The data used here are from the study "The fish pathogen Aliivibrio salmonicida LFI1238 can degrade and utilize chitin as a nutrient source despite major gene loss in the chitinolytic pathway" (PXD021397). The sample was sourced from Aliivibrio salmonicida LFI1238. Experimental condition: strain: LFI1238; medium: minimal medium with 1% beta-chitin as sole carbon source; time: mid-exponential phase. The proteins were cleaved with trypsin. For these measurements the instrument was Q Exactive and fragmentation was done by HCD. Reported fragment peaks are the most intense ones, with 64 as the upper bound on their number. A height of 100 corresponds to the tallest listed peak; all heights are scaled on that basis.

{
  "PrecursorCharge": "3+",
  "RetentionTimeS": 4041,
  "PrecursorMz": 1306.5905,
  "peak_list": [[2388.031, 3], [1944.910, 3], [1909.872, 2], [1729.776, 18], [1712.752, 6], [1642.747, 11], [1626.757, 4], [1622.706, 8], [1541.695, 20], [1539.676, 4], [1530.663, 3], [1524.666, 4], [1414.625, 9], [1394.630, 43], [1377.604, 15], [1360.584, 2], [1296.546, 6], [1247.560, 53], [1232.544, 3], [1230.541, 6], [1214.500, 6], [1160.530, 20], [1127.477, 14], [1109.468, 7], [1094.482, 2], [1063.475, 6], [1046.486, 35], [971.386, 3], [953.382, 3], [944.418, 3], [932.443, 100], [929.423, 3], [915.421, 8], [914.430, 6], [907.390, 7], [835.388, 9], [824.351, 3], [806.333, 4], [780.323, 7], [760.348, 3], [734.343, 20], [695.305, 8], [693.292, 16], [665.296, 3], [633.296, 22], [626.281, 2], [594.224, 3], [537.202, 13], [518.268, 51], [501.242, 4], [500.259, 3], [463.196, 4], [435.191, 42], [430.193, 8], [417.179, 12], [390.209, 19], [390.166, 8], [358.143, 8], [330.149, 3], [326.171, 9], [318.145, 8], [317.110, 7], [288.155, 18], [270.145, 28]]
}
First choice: no peptide assigned
Precursor neutral mass: 3916.750 Da